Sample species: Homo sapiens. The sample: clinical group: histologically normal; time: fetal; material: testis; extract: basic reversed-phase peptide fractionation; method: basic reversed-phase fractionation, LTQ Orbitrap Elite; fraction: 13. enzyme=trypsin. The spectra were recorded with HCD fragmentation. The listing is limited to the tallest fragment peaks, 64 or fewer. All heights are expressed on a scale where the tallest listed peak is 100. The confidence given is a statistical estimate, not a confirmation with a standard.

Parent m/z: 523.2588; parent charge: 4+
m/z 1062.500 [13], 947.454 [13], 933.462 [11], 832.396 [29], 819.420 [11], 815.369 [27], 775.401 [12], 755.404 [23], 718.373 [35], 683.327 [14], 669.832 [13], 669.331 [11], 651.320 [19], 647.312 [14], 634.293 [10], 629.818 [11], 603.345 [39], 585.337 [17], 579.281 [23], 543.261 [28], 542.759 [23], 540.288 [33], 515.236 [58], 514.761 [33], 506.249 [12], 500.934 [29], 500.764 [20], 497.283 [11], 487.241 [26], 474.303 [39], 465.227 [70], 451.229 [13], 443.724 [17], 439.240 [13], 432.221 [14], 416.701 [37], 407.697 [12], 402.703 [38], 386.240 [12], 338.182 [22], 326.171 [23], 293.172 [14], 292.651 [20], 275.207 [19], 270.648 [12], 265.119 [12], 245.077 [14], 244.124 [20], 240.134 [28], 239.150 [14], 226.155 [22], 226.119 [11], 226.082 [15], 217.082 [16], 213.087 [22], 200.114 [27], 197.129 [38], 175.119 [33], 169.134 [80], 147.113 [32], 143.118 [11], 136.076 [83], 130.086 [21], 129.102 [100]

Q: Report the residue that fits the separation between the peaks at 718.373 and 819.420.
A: It works out to 101.047, which fits threonine (T) (residue mass 101.048).

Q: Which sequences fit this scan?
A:
  [Carbamyl]-RKPDYEPVENTDEAQKK (confidence 98%)

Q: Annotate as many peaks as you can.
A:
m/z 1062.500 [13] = y9, 947.454 [13] = ?, 933.462 [11] = y8, 832.396 [29] = b6, 819.420 [11] = y7, 815.369 [27] = b6-17, 775.401 [12] = ?, 755.404 [23] = ?, 718.373 [35] = y6, 683.327 [14] = ?, 669.832 [13] = ?, 669.331 [11] = ?, 651.320 [19] = ?, 647.312 [14] = ?, 634.293 [10] = ?, 629.818 [11] = y11^2, 603.345 [39] = y5, 585.337 [17] = y5-18, 579.281 [23] = b9^2, 543.261 [28] = ?, 542.759 [23] = ?, 540.288 [33] = b4, 515.236 [58] = ?, 514.761 [33] = b8^2, 506.249 [12] = b8-17^2, 500.934 [29] = ?, 500.764 [20] = ?, 497.283 [11] = ?, 487.241 [26] = ?, 474.303 [39] = y4, 465.227 [70] = b7^2, 451.229 [13] = ?, 443.724 [17] = ?, 439.240 [13] = ?, 432.221 [14] = ?, 416.701 [37] = b6^2, 407.697 [12] = b6-18^2, 402.703 [38] = ?, 386.240 [12] = y3-17, 338.182 [22] = ?, 326.171 [23] = int. EPV, 293.172 [14] = y5-18^2, 292.651 [20] = ?, 275.207 [19] = y2, 270.648 [12] = b4^2, 265.119 [12] = ?, 245.077 [14] = int. DE, 244.124 [20] = ?, 240.134 [28] = ?, 239.150 [14] = ?, 226.155 [22] = int. KP, 226.119 [11] = ?, 226.082 [15] = ?, 217.082 [16] = int. TD, 213.087 [22] = int. PD, 200.114 [27] = b1, 197.129 [38] = int. PV, 175.119 [33] = ?, 169.134 [80] = int. PV-28, 147.113 [32] = y1, 143.118 [11] = ?, 136.076 [83] = imm(Y), 130.086 [21] = y1-17, 129.102 [100] = y1-18
Looks chimeric with: RDGWPAM[Oxidation]GIHGDKSQQER, charge 4, m/z 521.75; its peaks: y1 175.119, y3 432.221, b4 515.236, y5 647.312, b6 683.327, y6 775.401, y8 947.454